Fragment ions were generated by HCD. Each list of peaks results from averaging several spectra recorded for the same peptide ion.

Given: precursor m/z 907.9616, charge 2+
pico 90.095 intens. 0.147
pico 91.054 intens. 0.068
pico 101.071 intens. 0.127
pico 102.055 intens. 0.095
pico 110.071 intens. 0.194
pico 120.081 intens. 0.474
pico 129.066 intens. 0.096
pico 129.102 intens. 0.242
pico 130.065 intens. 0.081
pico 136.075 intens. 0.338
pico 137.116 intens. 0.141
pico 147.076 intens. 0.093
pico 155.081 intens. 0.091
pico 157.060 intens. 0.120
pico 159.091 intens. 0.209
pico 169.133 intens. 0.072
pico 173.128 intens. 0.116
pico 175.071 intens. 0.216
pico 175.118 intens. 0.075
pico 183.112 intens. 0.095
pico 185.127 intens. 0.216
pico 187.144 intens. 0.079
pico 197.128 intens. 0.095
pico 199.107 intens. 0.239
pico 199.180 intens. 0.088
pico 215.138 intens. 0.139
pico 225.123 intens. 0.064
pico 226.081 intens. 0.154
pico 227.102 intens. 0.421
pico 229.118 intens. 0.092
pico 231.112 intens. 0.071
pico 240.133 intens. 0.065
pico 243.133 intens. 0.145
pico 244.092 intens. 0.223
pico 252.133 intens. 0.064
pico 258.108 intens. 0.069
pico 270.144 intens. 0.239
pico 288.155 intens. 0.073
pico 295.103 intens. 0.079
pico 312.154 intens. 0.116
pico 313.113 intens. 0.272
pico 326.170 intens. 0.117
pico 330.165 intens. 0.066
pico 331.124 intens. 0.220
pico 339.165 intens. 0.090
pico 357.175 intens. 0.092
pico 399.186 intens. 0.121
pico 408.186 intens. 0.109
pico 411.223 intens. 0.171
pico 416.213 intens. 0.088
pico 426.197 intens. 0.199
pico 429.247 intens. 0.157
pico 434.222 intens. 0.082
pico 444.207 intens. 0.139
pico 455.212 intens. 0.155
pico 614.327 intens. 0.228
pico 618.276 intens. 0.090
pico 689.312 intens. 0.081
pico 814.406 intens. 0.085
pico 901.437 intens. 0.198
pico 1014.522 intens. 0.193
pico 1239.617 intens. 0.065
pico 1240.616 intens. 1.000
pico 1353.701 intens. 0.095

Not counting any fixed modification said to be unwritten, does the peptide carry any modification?
Yes - a heavy SILAC label on R17.

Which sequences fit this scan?
SSSSLLPELSAEANPFR(+10.01) (99%)

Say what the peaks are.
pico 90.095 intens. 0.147 ?
pico 91.054 intens. 0.068 ?
pico 101.071 intens. 0.127 ?
pico 102.055 intens. 0.095 imm. E
pico 110.071 intens. 0.194 ?
pico 120.081 intens. 0.474 imm. F
pico 129.066 intens. 0.096 ?
pico 129.102 intens. 0.242 ?
pico 130.065 intens. 0.081 ?
pico 136.075 intens. 0.338 ?
pico 137.116 intens. 0.141 ?
pico 147.076 intens. 0.093 a2
pico 155.081 intens. 0.091 ?
pico 157.060 intens. 0.120 b2-18
pico 159.091 intens. 0.209 ?
pico 169.133 intens. 0.072 ?
pico 173.128 intens. 0.116 ?
pico 175.071 intens. 0.216 b2
pico 175.118 intens. 0.075 ?
pico 183.112 intens. 0.095 ?
pico 185.127 intens. 0.216 y1
pico 187.144 intens. 0.079 ?
pico 197.128 intens. 0.095 ?
pico 199.107 intens. 0.239 ?
pico 199.180 intens. 0.088 ?
pico 215.138 intens. 0.139 ?
pico 225.123 intens. 0.064 ?
pico 226.081 intens. 0.154 ?
pico 227.102 intens. 0.421 ?
pico 229.118 intens. 0.092 ?
pico 231.112 intens. 0.071 ?
pico 240.133 intens. 0.065 ?
pico 243.133 intens. 0.145 ?
pico 244.092 intens. 0.223 b3-18
pico 252.133 intens. 0.064 ?
pico 258.108 intens. 0.069 ?
pico 270.144 intens. 0.239 int SSL-18
pico 288.155 intens. 0.073 int SSL
pico 295.103 intens. 0.079 ?
pico 312.154 intens. 0.116 int ELS-18
pico 313.113 intens. 0.272 ?
pico 326.170 intens. 0.117 ?
pico 330.165 intens. 0.066 int ELS
pico 331.124 intens. 0.220 b4-18
pico 339.165 intens. 0.090 ?
pico 357.175 intens. 0.092 ?
pico 399.186 intens. 0.121 ?
pico 408.186 intens. 0.109 ?
pico 411.223 intens. 0.171 ?
pico 416.213 intens. 0.088 ?
pico 426.197 intens. 0.199 ?
pico 429.247 intens. 0.157 y3
pico 434.222 intens. 0.082 ?
pico 444.207 intens. 0.139 b5-18
pico 455.212 intens. 0.155 ?
pico 614.327 intens. 0.228 y5
pico 618.276 intens. 0.090 ?
pico 689.312 intens. 0.081 ?
pico 814.406 intens. 0.085 y7
pico 901.437 intens. 0.198 y8
pico 1014.522 intens. 0.193 y9
pico 1239.617 intens. 0.065 ?
pico 1240.616 intens. 1.000 y11
pico 1353.701 intens. 0.095 y12